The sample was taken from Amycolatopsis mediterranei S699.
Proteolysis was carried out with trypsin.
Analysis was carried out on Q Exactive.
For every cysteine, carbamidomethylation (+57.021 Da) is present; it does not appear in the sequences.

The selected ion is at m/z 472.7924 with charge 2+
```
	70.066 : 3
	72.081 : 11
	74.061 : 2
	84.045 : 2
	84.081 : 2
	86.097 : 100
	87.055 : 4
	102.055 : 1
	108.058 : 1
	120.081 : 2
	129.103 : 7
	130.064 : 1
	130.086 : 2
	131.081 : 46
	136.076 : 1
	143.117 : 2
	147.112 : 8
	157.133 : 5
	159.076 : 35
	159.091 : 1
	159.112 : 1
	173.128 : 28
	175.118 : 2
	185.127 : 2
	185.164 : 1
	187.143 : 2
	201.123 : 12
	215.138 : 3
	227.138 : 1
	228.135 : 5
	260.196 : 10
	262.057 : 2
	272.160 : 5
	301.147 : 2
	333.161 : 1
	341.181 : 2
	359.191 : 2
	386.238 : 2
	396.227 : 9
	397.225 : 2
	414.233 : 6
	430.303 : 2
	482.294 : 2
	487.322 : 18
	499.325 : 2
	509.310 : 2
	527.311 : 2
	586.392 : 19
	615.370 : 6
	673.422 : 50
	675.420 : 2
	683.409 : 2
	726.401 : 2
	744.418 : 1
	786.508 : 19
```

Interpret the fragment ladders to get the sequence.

Precursor m/z 472.7924 at 2+ works out to 943.570 Da neutral mass.

Take water plus a proton (19.018) as the start and read the y series from the C-terminus:
y1 147.112: +128.094 = K
y2 260.196: +113.084 = L/I
y4 430.303: +170.107 = possibly A + V, or G + L/I
y5 487.322: +57.019 = G
y6 586.392: +99.070 = V
y7 673.422: +87.030 = S
y8 786.508: +113.086 = L/I
From the end of the y ladder to the whole peptide (MH+): 158.07 = possibly A + S, or G + T

b ladder (N-terminus first), start = proton (1.007):
b2 159.076: +158.069 = possibly A + S, or G + T
b3 272.160: +113.084 = L/I
b4 359.191: +87.031 = S

Together the steps give (158.069 Da)LSVG(170.107 Da)LK, with each open stretch written as its mass. L = Leu or Ile.

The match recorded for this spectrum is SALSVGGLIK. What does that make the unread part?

SA weighs 158.069, for the gap of 158.069.
GL weighs 170.106, for the gap of 170.107.
The peptide's calculated mass is 943.570 Da.

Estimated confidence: 99%
Fragment ions:
y1: 147.112
y2: 260.196
y4: 430.303
y5: 487.322
y6: 586.392
y7: 673.422
y8: 786.508
b2: 159.076
b3: 272.160
b4: 359.191
y1-H2O: 129.103
y1-NH3: 130.086
b4-H2O: 341.181
a2: 131.081
internal-AL-CO: 157.133
internal-LS-CO: 173.128
internal-AL: 185.127
internal-LS: 201.123
internal-GGL: 228.135
Imm-V: 72.081
Imm-K-NH3: 84.081
Imm-L/I: 86.097